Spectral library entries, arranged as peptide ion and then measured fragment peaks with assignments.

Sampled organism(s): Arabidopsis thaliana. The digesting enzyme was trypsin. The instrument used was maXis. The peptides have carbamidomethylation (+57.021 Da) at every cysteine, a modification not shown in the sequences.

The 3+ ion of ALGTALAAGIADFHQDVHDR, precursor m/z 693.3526
230.114 5 int(GTA)
242.149 11 b3
256.166 14 int(ALA)
258.109 10
270.144 5
272.161 4 int(LGT)
283.139 5
285.190 5
297.192 5
298.175 7
301.151 5
313.186 11 int(LAAG)
315.200 5 a4
325.185 13 b4-H2O
329.146 7
343.197 23 b4
368.158 11
368.229 8
369.210 10
373.134 27
384.221 6
386.240 6 a5
388.256 10
396.224 27 b5-H2O
414.233 24 b5
416.750 9
423.880 6
427.204 15 y3
442.232 10
453.712 5 y7^2+
467.258 11
474.261 5
481.241 7
482.298 5
485.272 10
489.302 27
499.324 9 a6
509.308 13 b6-H2O
513.268 9
523.771 5
526.273 10 y4
526.747 6
527.249 11 y8^2+
527.318 7 b6
553.338 5
557.259 12
580.342 7 b7-H2O
588.367 10
593.798 5
598.353 7 b7
602.814 38
615.353 6
617.324 9
620.278 23 y10^2+
625.974 7
641.300 13 y5
670.834 5
671.334 5
672.836 10
673.000 9
676.822 10 y11^2+
681.347 6
685.862 5
687.347 15 precursor-H2O^3+
690.358 5
695.334 8
695.425 5
698.338 7
705.330 50 y12^2+
708.402 5 b9-H2O
716.325 5
731.340 5
740.850 64 y13^2+
767.364 5 y14-H2O^2+
769.361 19 y6
776.369 76 y14^2+
817.368 4
832.492 100
832.910 61 y15^2+
841.443 5
847.416 5
868.427 43 y16^2+
900.435 5
906.417 18 y7
919.448 7
938.458 14 y18-H2O^2+
947.463 73 y18^2+
947.521 52
987.475 8
1046.534 5
1053.490 14 y8
1058.511 5
1076.565 15
1133.582 57
1153.602 5
1168.516 10 y9
1204.621 75
1239.547 8 y10
1409.653 7 y12
1480.693 5 y13
Estimated confidence: 99%

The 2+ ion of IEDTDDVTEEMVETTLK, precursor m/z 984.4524
212.100 7
243.133 17 b2
260.197 7 y2
286.159 3
289.165 8
312.151 5
332.192 6
344.136 7
347.161 5
358.159 10 b3
369.203 6
381.173 5
387.224 51
391.230 4
403.178 6
412.203 9
431.175 3 int(TDDV)
433.241 9
447.136 9 int(DTDD)
458.261 12
459.209 10 b4
461.208 10 int(MVET)
462.290 22 y4
486.305 13
487.217 6
517.237 6
544.255 5
546.205 18
566.244 5
574.235 13 b5
583.318 5
591.331 25 y5
597.311 4
598.259 5
630.224 4
644.244 5
648.260 6
649.314 11
657.233 5
659.286 8
662.346 4
666.316 5
672.246 13
675.250 7
689.256 25 b6
690.281 7
690.404 22 y6
724.373 5
726.377 5
729.369 5
742.323 6
745.377 5
760.341 9 a7
770.321 17 b7-H2O
775.298 6
775.403 3
788.332 23 b7
819.915 4
820.303 3
821.445 15 y7
854.890 4
860.346 4
871.379 6 b8-H2O
872.240 5
880.412 6
889.378 13 b8
895.462 5
899.398 5
905.330 5
910.448 5
916.918 3
943.444 7
950.487 44 y8
951.442 8
957.504 7
975.457 14 precursor-H2O^2+
979.477 3
980.432 5
981.967 7
982.582 13
986.485 29
986.983 83
987.172 8
989.444 23
1018.425 8 b9
1044.503 6
1079.525 40 y9
1158.544 6
1180.577 100 y10
1183.559 6
1279.665 8
1305.610 10
1377.565 8 b12
1394.670 12 y12
1506.754 6
1509.703 13 y13
1577.805 18
1579.792 4
1610.747 6 y14
1725.770 21 y15
Estimated confidence: 99%

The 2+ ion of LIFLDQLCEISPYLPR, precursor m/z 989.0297
272.173 32 y2
298.137 20
358.162 23
390.190 19
409.126 21
414.190 14
458.188 19
461.273 30
469.262 12
504.249 17 int(FLDQ)
515.318 12
530.224 23
532.361 17
560.341 30
582.325 15
588.760 19
633.339 19
642.341 12
645.377 100 y5
654.427 18
666.358 17
668.348 13
700.295 18
701.324 16
716.409 12
717.361 14
722.341 33
725.377 15
730.415 23 b6
732.405 100 y6
750.381 14
771.349 9
793.900 16 y13-NH3^2+
821.383 22
825.347 18
841.431 18
843.493 16 b7
845.485 21 y7
847.407 16
848.465 15
862.443 7
869.947 39
876.441 35
898.792 15
915.799 22
917.798 17
940.420 11
960.524 12
968.438 10
969.386 11
974.537 38 y8
982.455 15
986.442 41
986.482 23 b8-NH3
1111.572 17
1132.573 21 b9
1134.559 41 y9
1135.583 45
1136.565 27
1199.603 22
1245.633 19 b10
1246.655 44
1265.109 31
1287.627 18
1332.683 28 b11
1385.708 15
1490.738 30 y12
Estimated confidence: 99%